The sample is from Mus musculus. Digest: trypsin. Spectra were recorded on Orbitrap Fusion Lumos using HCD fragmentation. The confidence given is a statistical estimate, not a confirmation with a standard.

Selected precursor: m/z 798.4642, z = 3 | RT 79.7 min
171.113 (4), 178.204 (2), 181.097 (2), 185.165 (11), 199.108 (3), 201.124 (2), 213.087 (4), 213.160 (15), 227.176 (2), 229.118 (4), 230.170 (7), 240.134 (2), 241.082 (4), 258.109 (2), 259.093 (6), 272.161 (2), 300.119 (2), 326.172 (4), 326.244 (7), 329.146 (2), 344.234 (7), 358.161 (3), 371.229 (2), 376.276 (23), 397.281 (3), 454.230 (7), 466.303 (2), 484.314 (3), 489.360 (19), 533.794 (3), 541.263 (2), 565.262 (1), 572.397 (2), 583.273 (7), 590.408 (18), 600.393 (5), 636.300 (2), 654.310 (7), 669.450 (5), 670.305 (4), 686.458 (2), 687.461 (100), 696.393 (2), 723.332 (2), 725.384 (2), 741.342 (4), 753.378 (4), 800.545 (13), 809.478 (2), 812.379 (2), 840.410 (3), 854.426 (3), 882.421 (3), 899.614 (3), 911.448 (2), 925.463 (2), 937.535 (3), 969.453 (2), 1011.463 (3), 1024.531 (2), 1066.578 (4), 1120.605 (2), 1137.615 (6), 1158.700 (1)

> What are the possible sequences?
VLLASPDLQEAVEEVLPTLK[TMT6plex], probability 0.99

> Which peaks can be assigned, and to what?
| m/z | ion |
|---|---|
| 171.11 | int. AV |
| 181.10 | int. PT-H2O |
| 185.17 | a2 |
| 199.11 | int. PT |
| 201.12 | int. DL-CO |
| 213.09 | int. PD |
| 213.16 | b2 |
| 227.18 | int. LL |
| 229.12 | int. DL |
| 230.17 | whole tag |
| 241.08 | int. EE-H2O |
| 258.11 | int. QE |
| 259.09 | int. EE |
| 272.16 | int. LAS |
| 300.12 | int. SPD |
| 326.17 | int. PDL |
| 326.24 | b3 |
| 329.15 | int. QEA |
| 344.23 | y4 2+ |
| 358.16 | int. VEE |
| 376.28 | y1 |
| 397.28 | b4 |
| 454.23 | int. PDLQ |
| 466.30 | b5-H2O |
| 484.31 | b5 |
| 489.36 | y2 |
| 572.40 | y3-H2O |
| 583.27 | int. PDLQE |
| 590.41 | y3 |
| 654.31 | int. PDLQEA |
| 669.45 | y4-H2O |
| 687.46 | y4 |
| 696.39 | b7 |
| 800.55 | y5 |
| 809.48 | b8 |
| 899.61 | y6 |
| 937.54 | b9 |
| 1066.58 | b10 |
| 1137.62 | b11 |

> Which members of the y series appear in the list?
y1, y2, y3, y4, y5 and y6.

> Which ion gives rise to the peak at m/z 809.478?
The ion b8 accounts for m/z 809.478: the first 8 residues (VLLASPDL), charge 1+.

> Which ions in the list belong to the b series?
b2, b3, b4, b5, b7, b8, b9, b10 and b11.

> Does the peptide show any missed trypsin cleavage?
None present.